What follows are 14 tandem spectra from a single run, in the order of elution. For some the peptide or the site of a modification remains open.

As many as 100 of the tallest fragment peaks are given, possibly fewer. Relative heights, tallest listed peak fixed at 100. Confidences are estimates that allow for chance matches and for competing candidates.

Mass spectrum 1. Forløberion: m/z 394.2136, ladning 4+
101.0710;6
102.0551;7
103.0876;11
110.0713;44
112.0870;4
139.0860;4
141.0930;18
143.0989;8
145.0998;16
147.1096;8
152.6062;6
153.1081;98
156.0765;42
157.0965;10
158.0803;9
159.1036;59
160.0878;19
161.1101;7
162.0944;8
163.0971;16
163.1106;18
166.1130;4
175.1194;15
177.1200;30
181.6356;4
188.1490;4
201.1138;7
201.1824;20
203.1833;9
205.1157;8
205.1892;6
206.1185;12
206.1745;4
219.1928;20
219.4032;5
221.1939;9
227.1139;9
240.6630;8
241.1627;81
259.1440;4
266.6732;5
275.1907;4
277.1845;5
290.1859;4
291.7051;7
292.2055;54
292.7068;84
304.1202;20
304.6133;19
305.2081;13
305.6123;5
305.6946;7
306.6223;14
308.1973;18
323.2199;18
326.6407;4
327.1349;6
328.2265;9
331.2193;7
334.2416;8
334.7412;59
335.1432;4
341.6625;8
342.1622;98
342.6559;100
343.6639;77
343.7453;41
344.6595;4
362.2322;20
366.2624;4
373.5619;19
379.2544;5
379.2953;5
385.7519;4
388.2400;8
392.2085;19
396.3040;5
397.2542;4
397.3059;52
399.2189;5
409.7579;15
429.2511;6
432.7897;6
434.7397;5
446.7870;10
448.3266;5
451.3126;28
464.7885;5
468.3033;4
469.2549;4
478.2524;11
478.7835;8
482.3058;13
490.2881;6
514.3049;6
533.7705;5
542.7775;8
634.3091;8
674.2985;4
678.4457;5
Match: [+304.2054]-GQESAIHTDRR
Est. probability: 55%
Competing matches: anything else - 45%
Precursor neutral mass: 1572.825 Da
What each peak is: {"101.07": "imm. Q", "102.06": "imm. E", "110.07": "imm. H", "112.09": "imm. R-NH3", "166.11": "y2++", "175.12": "y1", "331.22": "y2", "334.24": "a1", "362.23": "b1", "399.22": "y6++", "434.74": "y7++", "469.25": "y8-H2O++", "478.25": "y8++", "490.29": "b2", "533.77": "y9-H2O++", "542.78": "y9++"}

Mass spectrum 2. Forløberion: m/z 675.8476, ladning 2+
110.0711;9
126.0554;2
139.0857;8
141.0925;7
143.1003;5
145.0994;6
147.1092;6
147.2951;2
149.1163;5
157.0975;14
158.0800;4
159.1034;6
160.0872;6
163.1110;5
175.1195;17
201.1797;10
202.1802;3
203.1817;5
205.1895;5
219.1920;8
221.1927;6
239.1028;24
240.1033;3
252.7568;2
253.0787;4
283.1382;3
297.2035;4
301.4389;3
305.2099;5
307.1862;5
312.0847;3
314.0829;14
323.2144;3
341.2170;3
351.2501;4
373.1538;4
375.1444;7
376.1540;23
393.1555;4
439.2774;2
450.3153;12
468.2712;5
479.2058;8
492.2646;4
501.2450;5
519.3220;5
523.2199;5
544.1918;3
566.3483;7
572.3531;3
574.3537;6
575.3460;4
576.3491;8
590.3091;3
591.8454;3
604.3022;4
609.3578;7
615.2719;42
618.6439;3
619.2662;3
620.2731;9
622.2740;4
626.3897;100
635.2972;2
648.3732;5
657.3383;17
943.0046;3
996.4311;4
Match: none found
Precursor neutral mass: 1349.681 Da

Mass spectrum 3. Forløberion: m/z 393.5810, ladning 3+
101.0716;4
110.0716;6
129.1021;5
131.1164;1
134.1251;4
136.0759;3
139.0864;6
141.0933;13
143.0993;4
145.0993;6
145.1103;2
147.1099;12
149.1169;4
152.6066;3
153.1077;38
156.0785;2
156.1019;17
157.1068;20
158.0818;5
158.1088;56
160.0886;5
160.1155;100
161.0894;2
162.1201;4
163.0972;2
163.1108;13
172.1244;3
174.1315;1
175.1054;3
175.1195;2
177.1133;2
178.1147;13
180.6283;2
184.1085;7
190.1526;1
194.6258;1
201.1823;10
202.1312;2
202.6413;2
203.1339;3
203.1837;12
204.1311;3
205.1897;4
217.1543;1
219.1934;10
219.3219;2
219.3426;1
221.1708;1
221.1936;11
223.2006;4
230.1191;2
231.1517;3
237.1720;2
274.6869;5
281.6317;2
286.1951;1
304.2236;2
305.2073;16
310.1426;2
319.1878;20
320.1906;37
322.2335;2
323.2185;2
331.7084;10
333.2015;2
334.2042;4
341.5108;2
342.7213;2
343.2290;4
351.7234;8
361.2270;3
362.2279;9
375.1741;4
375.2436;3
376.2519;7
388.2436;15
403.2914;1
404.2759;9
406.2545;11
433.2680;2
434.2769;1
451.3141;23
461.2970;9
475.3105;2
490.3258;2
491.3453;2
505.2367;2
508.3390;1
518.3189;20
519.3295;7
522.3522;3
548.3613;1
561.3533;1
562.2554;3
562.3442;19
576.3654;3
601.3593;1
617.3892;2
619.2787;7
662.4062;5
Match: none found
Precursor neutral mass: 1177.721 Da

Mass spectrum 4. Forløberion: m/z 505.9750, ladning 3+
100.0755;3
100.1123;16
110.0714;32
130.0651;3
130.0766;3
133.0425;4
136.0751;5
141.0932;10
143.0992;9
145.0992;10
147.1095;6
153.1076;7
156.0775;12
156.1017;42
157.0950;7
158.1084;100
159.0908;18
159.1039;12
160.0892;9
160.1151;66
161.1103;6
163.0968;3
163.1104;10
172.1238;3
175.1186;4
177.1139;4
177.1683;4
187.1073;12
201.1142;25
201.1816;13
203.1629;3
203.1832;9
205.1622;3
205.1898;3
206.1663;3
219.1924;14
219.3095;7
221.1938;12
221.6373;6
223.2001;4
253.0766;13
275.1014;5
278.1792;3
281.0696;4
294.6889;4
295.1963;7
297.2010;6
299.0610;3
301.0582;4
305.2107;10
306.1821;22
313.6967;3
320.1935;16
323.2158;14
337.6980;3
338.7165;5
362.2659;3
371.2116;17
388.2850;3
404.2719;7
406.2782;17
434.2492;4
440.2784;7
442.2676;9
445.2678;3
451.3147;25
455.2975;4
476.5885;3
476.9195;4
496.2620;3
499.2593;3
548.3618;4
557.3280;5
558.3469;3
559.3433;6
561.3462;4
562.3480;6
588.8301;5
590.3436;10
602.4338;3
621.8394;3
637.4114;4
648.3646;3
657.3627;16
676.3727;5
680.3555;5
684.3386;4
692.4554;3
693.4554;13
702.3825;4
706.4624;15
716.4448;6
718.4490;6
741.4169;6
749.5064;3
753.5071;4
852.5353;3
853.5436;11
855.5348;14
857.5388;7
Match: [+304.2054]-HLADVPQK[+304.2054]
Est. probability: 50%
Competing matches: anything else - 50%
Precursor neutral mass: 1514.903 Da
What each peak is: {"110.07": "imm. H", "221.64": "b1++", "278.18": "b2++", "305.21": "tag ion", "313.70": "b3++", "338.72": "y3++", "371.21": "b4++", "442.27": "b1", "451.31": "y1", "562.35": "y2-NH3", "741.42": "b4"}

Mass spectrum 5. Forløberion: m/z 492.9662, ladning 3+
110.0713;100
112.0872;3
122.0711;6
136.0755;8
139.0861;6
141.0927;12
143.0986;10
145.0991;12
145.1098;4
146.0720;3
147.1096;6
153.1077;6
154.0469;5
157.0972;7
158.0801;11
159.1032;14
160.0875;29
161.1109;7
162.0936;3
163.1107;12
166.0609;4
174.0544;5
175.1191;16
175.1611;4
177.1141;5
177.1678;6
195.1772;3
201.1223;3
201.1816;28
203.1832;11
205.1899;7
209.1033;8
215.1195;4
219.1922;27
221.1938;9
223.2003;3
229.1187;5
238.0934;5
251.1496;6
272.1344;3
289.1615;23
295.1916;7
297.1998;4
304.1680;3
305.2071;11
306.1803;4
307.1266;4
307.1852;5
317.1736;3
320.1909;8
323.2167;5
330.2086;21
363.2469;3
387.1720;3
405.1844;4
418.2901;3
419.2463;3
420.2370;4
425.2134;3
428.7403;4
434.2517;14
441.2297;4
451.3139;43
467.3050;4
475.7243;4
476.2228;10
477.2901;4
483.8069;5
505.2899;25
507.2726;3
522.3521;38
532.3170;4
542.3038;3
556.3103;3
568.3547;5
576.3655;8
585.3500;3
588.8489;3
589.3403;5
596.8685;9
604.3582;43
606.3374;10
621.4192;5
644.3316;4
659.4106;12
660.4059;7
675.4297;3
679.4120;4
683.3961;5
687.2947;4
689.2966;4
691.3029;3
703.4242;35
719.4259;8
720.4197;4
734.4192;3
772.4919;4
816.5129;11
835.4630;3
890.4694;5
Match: [+304.2054]-DSVIHVAK[+304.2054]
Est. probability: 70%
Competing matches: anything else - 30%
Precursor neutral mass: 1475.877 Da
What each peak is: {"110.07": "imm. H", "420.24": "b1", "428.74": "b5++", "451.31": "y1", "507.27": "b2", "522.35": "y2", "606.34": "b3", "621.42": "y3", "719.43": "b4"}
Likely also present: [+304.2054]-EAVVIHAK[+304.2054]/3 at m/z 492.31, with b2 505.29, b3 604.36, y3 659.41, b4 703.42, y4 772.49, b5 816.51

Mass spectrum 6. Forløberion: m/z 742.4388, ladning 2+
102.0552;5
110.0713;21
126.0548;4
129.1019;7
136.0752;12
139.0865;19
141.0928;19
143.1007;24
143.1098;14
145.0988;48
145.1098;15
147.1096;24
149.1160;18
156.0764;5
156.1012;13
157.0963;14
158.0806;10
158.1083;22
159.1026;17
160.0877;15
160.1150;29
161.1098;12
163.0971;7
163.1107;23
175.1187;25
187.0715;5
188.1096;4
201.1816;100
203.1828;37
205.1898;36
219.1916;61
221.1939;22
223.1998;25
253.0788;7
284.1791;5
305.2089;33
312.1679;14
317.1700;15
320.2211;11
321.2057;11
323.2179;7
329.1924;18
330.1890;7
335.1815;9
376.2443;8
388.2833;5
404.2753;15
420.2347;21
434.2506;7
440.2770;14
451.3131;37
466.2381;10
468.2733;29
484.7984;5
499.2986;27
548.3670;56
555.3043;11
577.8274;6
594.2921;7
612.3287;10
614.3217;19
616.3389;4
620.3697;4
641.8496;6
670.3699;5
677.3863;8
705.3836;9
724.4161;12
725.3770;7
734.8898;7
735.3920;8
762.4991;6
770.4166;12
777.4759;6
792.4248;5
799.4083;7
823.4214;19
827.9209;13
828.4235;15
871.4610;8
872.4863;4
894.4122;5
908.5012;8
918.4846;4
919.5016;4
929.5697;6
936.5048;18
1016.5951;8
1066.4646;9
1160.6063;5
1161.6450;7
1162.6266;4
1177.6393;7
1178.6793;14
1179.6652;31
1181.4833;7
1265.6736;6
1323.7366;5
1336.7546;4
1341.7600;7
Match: [+304.2054]-YSGPNLPK[+304.2054]
Est. probability: 65%
Competing matches: anything else - 35%
Precursor neutral mass: 1482.863 Da
What each peak is: {"136.08": "imm. Y", "305.21": "tag ion", "440.28": "a1", "451.31": "y1", "468.27": "b1", "548.37": "y2", "555.30": "b2", "612.33": "b3", "823.42": "b5", "918.48": "b6-H2O", "929.57": "y6", "936.50": "b6", "1016.60": "y7"}

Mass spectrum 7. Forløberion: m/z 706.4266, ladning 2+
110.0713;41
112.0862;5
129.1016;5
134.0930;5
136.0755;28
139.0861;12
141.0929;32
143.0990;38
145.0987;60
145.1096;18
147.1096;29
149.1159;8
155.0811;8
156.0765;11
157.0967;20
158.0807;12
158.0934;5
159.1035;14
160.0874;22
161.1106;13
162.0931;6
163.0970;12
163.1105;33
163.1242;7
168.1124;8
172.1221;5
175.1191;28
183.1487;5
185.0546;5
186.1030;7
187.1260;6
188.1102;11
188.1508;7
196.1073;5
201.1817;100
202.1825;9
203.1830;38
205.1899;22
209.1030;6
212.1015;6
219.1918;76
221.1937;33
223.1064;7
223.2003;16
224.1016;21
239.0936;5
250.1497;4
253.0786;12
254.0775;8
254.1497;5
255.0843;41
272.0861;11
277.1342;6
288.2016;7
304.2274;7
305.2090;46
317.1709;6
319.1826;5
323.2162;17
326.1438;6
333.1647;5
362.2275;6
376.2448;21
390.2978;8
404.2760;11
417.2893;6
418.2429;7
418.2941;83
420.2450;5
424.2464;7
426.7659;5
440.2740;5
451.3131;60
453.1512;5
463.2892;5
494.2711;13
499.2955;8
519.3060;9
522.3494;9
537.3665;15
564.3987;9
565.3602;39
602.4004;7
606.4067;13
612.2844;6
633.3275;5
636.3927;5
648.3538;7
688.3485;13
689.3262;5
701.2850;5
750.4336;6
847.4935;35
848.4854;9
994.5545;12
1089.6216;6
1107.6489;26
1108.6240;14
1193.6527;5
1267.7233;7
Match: [+304.2054]-LFPNNAK[+304.2054]
Est. probability: 90%
Competing matches: none
Error: -4.1 ppm
Precursor neutral mass: 1410.839 Da
Order not shown by the fragments: none
What each peak is: {"305.21": "tag ion", "390.30": "a1", "418.29": "b1", "424.25": "y5++", "451.31": "y1", "522.35": "y2", "537.37": "a2", "565.36": "b2", "636.39": "y3", "750.43": "y4", "847.49": "y5", "994.55": "y6"}

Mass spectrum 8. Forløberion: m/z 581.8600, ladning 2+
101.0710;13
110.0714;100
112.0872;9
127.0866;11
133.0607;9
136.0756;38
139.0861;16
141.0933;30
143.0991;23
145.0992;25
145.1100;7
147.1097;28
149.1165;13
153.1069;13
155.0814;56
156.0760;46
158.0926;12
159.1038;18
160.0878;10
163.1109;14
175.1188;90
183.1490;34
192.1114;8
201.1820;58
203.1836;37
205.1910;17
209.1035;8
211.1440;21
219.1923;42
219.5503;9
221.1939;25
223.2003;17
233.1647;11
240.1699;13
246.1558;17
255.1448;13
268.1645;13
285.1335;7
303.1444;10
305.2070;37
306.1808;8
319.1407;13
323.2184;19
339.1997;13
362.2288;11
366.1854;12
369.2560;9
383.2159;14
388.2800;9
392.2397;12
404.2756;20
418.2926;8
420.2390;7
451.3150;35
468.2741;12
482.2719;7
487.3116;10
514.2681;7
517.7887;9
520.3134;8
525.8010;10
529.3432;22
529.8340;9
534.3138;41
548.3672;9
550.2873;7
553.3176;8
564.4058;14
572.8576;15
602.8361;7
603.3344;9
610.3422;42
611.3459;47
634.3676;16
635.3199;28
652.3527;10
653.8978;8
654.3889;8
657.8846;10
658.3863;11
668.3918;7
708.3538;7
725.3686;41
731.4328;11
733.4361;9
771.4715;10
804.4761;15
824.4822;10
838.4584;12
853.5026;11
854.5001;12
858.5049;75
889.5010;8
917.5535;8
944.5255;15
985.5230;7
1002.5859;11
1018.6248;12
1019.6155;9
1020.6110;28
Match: [+304.2054]-SLEVAIAR
Est. probability: 90%
Competing matches: none
Error: +2.6 ppm
From protein: Putative cytoplasmic FMR1-interacting protein (C7M84_022327, A0A3R7T0R6)
Taxon: Penaeus vannamei
Precursor neutral mass: 1161.705 Da
Order not shown by the fragments: none
What each peak is: {"112.09": "imm. R-NH3", "158.09": "y1-NH3", "175.12": "y1", "246.16": "y2", "392.24": "b1", "487.31": "b2-H2O", "529.34": "y5", "572.86": "parent-H2O++", "634.37": "b3", "658.39": "y6", "733.44": "b4", "771.47": "y7", "804.48": "b5", "917.55": "b6"}

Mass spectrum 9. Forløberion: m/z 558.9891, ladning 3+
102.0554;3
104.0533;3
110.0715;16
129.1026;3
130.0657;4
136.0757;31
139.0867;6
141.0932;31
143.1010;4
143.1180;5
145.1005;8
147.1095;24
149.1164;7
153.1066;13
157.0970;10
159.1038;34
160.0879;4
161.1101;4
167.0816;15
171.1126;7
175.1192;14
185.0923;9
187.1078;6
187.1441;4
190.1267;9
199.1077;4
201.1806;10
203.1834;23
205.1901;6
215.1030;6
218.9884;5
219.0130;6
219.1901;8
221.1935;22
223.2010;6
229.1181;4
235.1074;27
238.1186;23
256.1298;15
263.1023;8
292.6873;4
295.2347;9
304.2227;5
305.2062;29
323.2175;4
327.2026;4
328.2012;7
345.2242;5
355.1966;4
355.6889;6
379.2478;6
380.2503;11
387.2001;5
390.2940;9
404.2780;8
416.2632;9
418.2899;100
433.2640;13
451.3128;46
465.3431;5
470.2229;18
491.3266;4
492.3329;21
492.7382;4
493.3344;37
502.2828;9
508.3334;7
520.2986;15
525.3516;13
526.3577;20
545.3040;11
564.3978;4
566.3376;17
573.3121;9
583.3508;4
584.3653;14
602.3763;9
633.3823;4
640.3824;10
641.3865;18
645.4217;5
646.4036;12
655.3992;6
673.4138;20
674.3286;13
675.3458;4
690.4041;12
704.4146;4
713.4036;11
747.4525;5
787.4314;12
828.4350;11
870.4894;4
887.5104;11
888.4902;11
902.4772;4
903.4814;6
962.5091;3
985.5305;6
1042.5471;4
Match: [+304.2054]-QSLGPTLEEAGLR
Est. probability: 90%
Competing matches: none
Error: +11.9 ppm
From protein: Glucosylceramidase (C7M84_016509, A0A423SN09)
Taxon: Penaeus vannamei
Precursor neutral mass: 1673.945 Da
Order not shown by the fragments: L7-E8, G11-L12
What each peak is: {"102.06": "imm. E", "175.12": "y1", "328.20": "y3-NH3", "345.22": "y3", "416.26": "y4", "433.26": "b1", "502.28": "b2-H2O", "520.30": "b2", "545.30": "y5", "633.38": "b3", "690.40": "b4", "787.43": "y7", "870.49": "b6-H2O", "888.49": "y8", "985.53": "y9", "1042.55": "y10"}

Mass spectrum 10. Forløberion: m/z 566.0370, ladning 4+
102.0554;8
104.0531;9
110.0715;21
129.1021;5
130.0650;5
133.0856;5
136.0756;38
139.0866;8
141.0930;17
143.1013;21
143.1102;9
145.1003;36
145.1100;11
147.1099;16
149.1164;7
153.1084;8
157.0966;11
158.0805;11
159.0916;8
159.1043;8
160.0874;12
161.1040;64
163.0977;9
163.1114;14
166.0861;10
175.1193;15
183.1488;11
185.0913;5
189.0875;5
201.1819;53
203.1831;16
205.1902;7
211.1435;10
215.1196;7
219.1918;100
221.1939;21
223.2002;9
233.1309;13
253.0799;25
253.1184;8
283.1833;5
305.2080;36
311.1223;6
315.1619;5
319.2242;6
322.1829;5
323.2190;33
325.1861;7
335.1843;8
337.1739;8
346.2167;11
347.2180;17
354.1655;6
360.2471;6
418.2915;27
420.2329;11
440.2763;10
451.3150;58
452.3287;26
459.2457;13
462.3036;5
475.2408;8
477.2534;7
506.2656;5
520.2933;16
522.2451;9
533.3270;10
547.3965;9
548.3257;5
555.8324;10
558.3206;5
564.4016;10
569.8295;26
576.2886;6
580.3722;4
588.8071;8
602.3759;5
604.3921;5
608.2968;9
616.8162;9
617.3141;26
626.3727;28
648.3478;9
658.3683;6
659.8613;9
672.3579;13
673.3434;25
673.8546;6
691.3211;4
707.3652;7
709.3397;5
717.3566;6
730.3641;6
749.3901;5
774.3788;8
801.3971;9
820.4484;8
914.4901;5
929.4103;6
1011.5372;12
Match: unassigned
Precursor neutral mass: 2260.119 Da

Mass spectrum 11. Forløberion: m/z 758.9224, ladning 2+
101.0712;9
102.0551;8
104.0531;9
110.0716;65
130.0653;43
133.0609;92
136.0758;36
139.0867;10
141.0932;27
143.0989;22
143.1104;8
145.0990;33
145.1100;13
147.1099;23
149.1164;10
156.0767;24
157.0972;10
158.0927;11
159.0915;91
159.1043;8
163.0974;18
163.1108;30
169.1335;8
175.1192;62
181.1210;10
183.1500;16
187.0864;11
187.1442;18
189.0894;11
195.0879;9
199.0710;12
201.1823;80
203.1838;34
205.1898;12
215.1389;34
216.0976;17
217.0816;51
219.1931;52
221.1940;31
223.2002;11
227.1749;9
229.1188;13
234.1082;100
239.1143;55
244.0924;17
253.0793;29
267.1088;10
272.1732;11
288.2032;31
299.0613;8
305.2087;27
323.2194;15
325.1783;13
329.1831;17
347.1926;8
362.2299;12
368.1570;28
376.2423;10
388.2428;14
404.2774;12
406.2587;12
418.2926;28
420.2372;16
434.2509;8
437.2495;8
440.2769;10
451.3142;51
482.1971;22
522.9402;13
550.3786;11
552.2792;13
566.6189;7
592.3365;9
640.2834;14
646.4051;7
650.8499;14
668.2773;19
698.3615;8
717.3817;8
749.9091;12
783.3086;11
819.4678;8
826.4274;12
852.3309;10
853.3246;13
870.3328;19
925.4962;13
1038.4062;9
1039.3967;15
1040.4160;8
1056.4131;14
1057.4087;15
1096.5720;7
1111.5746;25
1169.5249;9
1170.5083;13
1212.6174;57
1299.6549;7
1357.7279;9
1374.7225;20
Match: [+304.2054]-TWVQYNVFR
Est. probability: 70%
Competing matches: anything else - 30%
Precursor neutral mass: 1515.830 Da
What each peak is: {"101.07": "imm. Q", "136.08": "imm. Y", "158.09": "y1-NH3", "159.09": "imm. W", "175.12": "y1", "406.26": "b1", "592.34": "b2", "698.36": "y5", "749.91": "parent-H2O++", "819.47": "b4", "826.43": "y6", "925.50": "y7", "1096.57": "b6", "1111.57": "y8"}

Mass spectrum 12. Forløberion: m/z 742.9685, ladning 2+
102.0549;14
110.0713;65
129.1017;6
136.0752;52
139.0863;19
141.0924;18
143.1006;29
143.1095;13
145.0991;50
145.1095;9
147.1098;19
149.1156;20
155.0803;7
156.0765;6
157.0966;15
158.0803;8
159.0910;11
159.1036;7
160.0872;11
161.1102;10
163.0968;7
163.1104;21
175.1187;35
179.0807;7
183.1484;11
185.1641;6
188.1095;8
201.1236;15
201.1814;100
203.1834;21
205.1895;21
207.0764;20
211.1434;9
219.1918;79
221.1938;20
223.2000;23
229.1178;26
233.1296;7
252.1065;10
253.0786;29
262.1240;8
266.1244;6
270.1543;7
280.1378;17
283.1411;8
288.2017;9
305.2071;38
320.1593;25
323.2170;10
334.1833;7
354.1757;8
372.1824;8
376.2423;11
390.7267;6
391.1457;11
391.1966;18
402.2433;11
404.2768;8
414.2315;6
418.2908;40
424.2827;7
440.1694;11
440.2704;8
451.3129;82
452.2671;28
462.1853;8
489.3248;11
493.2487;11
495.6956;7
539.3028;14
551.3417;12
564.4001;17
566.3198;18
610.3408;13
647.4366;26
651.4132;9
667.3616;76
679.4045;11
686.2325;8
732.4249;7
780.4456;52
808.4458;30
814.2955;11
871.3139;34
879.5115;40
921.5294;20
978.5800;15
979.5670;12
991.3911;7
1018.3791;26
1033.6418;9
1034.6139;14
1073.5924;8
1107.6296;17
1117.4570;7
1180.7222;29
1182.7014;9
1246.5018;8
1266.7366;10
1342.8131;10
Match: [+304.2054]-FNLELLK[+304.2054]
Est. probability: 70%
Competing matches: anything else - 30%
Precursor neutral mass: 1483.922 Da
What each peak is: {"102.05": "imm. E", "424.28": "a1", "451.31": "y1", "564.40": "y2", "566.32": "b2", "651.41": "a3", "679.40": "b3", "780.45": "a4", "808.45": "b4", "921.53": "b5", "1033.64": "y6", "1034.61": "b6"}

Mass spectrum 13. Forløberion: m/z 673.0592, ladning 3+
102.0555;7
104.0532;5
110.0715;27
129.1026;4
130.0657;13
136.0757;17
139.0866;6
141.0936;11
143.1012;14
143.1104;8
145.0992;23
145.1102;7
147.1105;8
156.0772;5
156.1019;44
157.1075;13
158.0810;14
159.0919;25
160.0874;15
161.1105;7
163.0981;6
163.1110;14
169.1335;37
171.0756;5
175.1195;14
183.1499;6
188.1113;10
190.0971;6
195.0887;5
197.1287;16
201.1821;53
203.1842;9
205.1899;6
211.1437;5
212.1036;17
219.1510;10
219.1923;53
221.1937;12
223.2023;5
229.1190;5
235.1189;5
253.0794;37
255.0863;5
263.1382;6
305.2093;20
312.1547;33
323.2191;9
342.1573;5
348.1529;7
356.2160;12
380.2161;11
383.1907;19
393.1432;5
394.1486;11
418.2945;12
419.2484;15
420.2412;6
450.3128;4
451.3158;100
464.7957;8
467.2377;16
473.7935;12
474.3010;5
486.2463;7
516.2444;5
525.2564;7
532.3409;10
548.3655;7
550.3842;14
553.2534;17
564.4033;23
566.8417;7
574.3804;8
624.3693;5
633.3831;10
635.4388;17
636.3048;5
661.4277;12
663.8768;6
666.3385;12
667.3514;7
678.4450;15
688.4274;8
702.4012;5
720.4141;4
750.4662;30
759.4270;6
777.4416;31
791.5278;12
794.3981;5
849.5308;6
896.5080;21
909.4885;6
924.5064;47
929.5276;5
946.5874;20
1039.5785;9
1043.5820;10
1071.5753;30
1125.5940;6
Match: [+304.2054]-NLTSGFFPVDAIK[+304.2054]
Est. probability: 99%
Competing matches: none
Error: +2.6 ppm
Precursor neutral mass: 2016.156 Da
Order not shown by the fragments: none
What each peak is: {"305.21": "tag ion", "312.15": "internal PVD", "383.19": "internal PVDA", "419.25": "b1", "451.32": "y1", "464.80": "y6-H2O++", "473.79": "y6++", "532.34": "b2", "564.40": "y2", "633.38": "b3", "635.44": "y3", "702.40": "b4-H2O", "720.41": "b4", "750.47": "y4", "759.43": "b5-H2O", "777.44": "b5", "849.53": "y5", "896.51": "a6", "924.51": "b6", "946.59": "y6", "1043.58": "a7", "1071.58": "b7"}

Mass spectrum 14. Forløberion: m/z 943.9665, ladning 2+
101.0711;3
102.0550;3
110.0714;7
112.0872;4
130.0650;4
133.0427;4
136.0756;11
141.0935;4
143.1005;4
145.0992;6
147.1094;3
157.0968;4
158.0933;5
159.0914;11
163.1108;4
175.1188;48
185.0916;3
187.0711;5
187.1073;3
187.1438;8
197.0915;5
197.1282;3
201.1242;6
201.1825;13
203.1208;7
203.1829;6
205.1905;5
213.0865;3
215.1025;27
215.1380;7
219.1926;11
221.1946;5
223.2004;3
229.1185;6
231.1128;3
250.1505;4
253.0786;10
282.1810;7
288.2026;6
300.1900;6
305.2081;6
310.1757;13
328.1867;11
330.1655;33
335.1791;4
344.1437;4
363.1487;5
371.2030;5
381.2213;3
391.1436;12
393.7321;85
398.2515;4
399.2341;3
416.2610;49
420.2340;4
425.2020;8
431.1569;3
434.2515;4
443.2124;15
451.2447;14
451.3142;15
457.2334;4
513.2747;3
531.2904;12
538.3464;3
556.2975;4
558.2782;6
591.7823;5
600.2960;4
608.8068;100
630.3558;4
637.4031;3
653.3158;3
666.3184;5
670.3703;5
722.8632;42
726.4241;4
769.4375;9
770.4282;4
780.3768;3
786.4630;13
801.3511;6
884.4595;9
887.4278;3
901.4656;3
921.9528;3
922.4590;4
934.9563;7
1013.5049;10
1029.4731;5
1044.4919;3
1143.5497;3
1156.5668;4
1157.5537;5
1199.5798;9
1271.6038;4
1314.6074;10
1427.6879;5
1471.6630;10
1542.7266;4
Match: [+42.0106]-ATLDLDWEDVRDQLR
Est. probability: 99%
Competing matches: none
Error: +0.8 ppm
From protein: ER membrane protein complex subunit 2 (C7M84_012010, A0A423T036)
Taxon: Penaeus vannamei
Precursor neutral mass: 1885.918 Da
Order not shown by the fragments: A1-T2, W7-E8, V10-R11
What each peak is: {"101.07": "imm. Q", "102.06": "imm. E", "112.09": "imm. R-NH3", "158.09": "y1-NH3", "159.09": "imm. W", "175.12": "y1", "187.11": "a2", "187.14": "internal TL-CO", "197.09": "b2-H2O", "197.13": "internal TL-H2O", "201.12": "internal LD-CO", "215.10": "b2", "215.14": "internal TL", "229.12": "internal LD", "288.20": "y2", "300.19": "a3", "310.18": "b3-H2O", "328.19": "b3", "330.17": "internal TLD", "344.14": "internal DLD", "371.20": "internal DVR", "398.25": "y3-H2O", "399.23": "y3-NH3", "416.26": "y3", "425.20": "b4-H2O", "431.16": "internal DWE", "443.21": "b4", "451.24": "y7++", "513.27": "y4-H2O", "531.29": "y4", "556.30": "b5", "600.30": "y9-NH3++", "608.81": "y9++", "653.32": "b6-H2O", "666.32": "y10++", "722.86": "y11++", "769.44": "y6-NH3", "780.38": "y12++", "786.46": "y6", "884.46": "y7-NH3", "934.96": "parent-H2O++", "1013.50": "y8-NH3", "1199.58": "y9-NH3", "1314.61": "y10-NH3", "1427.69": "y11-NH3", "1471.66": "b12", "1542.73": "y12-NH3"}

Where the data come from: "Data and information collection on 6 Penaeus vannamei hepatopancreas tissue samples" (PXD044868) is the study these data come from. The material is from Penaeus vannamei. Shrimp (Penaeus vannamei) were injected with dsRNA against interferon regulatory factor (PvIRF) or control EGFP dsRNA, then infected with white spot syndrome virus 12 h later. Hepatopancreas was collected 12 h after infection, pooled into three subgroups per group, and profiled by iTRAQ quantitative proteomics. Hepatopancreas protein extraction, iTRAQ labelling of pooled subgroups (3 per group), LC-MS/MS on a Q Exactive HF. Sample details: material: hepatopancreas; treatment: white spot syndrome virus infection; time: 12 h post infection. enzyme=trypsin. What were the spectra measured on? Q Exactive HF.